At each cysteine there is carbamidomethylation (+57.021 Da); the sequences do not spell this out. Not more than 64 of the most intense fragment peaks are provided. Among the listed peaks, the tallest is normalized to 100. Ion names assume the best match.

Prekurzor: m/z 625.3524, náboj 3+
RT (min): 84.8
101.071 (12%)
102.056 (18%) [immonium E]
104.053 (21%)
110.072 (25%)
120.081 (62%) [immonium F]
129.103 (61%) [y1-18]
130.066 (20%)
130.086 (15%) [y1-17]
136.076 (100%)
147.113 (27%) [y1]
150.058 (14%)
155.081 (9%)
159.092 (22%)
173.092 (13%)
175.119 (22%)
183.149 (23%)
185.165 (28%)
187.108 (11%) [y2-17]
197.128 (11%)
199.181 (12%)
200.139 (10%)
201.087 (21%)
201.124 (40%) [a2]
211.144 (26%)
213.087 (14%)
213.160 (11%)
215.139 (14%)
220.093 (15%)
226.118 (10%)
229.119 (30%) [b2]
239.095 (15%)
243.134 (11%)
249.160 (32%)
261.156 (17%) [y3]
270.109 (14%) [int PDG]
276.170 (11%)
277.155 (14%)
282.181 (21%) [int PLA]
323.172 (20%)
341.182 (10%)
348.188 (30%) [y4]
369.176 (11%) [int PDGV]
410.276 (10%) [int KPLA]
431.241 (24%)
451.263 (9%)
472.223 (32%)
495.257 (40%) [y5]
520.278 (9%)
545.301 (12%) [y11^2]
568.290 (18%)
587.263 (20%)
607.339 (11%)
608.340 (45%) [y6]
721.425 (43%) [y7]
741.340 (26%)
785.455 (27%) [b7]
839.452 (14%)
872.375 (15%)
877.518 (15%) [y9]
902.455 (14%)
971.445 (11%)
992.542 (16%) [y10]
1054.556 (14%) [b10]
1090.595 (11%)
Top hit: VEFKPLAPDGVLLFSGGK - confident, 99%
Elemental formula: C89H140N20O24 | Error: +0.2 ppm | Intensity explained: 43% | Backbone bonds with an ion: 11 of 17 | From protein: Basement membrane-specific heparan sulfate proteoglycan core protein (HSPG2, P98160) | Position in protein: 3955-3972

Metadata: The origin of the sample is Homo sapiens. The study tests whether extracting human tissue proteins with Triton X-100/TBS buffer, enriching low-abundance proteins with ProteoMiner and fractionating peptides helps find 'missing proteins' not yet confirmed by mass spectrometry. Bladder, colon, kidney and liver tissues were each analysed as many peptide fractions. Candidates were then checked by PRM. Recorded for this sample: material: kidney tissue; method: LC-MS/MS, Q Exactive HF. Fragment ions were generated by HCD.